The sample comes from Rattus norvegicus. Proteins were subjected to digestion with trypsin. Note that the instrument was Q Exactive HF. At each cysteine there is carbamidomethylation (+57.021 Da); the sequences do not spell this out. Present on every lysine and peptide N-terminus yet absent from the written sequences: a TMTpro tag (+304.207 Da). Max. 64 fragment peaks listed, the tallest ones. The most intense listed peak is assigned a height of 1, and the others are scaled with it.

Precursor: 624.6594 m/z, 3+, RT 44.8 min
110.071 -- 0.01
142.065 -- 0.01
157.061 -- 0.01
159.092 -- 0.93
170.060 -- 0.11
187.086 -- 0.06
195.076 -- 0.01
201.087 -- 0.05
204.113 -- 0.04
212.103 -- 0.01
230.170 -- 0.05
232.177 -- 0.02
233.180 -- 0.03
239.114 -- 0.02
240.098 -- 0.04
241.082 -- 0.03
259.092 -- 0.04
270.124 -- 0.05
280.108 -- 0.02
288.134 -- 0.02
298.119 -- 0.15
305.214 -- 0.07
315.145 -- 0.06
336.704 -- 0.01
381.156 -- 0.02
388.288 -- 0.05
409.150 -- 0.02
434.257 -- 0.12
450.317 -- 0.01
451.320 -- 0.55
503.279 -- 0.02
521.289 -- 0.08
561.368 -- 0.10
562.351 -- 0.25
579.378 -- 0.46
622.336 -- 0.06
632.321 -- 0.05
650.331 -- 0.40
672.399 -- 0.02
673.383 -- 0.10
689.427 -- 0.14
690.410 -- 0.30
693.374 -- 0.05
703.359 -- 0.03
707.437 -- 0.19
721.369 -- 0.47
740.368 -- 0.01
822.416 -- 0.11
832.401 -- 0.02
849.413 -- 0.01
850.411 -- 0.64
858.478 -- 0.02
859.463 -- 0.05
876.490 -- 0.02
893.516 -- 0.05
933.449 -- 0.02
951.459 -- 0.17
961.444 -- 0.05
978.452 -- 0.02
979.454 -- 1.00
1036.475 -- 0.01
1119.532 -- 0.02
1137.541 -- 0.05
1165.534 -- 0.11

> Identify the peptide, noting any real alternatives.
ESEAEEWQQK
Certainty: almost certain, 99%

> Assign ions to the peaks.
159.092: imm(W)
201.087: int EA
241.082: int EE-H2O
259.092: int EE
305.214: tag ion
315.145: int WQ
434.257: b1+
451.320: y1+
503.279: b2-H2O+
521.289: b2+
561.368: y2-H2O+
562.351: y2-NH3+
579.378: y2+
622.336: a3+
632.321: b3-H2O+
650.331: b3+
689.427: y3-H2O+
690.410: y3-NH3+
693.374: a4+
703.359: b4-H2O+
707.437: y3+
721.369: b4+
822.416: a5+
832.401: b5-H2O+
850.411: b5+
876.490: y4-NH3+
893.516: y4+
951.459: a6+
961.444: b6-H2O+
979.454: b6+
1137.541: a7+
1165.534: b7+

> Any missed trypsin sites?
Count: 0.

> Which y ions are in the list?
y1, y2, y3 and y4.